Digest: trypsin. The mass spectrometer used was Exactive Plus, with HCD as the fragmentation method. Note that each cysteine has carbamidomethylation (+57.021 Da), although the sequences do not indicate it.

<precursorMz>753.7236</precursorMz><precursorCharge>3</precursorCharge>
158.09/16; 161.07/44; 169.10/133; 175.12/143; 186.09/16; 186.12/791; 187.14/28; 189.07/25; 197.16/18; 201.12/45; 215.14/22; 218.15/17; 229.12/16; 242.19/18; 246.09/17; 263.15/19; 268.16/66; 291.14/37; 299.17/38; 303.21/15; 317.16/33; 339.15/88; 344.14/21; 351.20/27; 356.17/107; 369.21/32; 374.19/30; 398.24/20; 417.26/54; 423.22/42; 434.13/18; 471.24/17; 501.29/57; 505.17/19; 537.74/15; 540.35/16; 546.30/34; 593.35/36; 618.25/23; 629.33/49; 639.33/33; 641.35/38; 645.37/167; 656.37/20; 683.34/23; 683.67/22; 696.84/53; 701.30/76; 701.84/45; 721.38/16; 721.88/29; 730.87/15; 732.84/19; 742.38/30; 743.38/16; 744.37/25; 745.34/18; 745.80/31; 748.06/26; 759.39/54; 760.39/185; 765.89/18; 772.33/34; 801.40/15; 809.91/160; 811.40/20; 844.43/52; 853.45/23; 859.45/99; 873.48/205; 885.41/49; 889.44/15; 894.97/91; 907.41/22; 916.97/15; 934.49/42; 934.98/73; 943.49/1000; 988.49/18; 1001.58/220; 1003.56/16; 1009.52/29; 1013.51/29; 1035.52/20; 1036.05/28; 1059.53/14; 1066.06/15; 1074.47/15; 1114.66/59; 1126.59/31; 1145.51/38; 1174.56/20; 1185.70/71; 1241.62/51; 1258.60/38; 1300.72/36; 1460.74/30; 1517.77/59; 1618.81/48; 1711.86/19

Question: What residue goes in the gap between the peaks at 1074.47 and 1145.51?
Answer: The two peaks differ by 71.04; this matches alanine (A), residue mass 71.04.

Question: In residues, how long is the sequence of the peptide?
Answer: Residue count: 21.

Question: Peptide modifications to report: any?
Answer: None.

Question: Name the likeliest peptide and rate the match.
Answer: GMGKPAVTGCDAIKIDVENKR (secure, 99%)

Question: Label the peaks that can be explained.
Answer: y17^2 943.49; int(GK) 186.12; y8 1001.58; y7 873.48; y6 760.39; y5 645.37; y14^2 809.91; y1 175.12; int(PA) 169.10; b4-H2O 356.17; y15^2 859.45; y16^2 894.97; y17-NH3^2 934.98; y10 1185.70; int(PAV) 268.16; y9 1114.66; y13 1517.77; y8^2 501.29; y13^2 759.39; y3 417.26; y14 1618.81; int(VT) 201.12; a2 161.07; y17-H2O^2 934.49; b7 641.35; b13 1258.60; b12 1145.51; y10^2 593.35; y11 1300.72; y4 546.30; int(MGK) 317.16; int(PAVT) 369.21; y12 1460.74; b4 374.19; b8 742.38; y12-H2O^2 721.88; y19^2 1036.05; precursor-NH3^3 748.06; b2 189.07; int(DVE) 344.14; int(TGCD) 434.13; int(IK) 242.19; b5 471.24; b3 246.09; int(ID) 229.12; y1-NH3 158.09; y6-NH3 743.38; b11 1074.47; y12^2 730.87; y2 303.21; b11^2 537.74; y14-NH3^2 801.40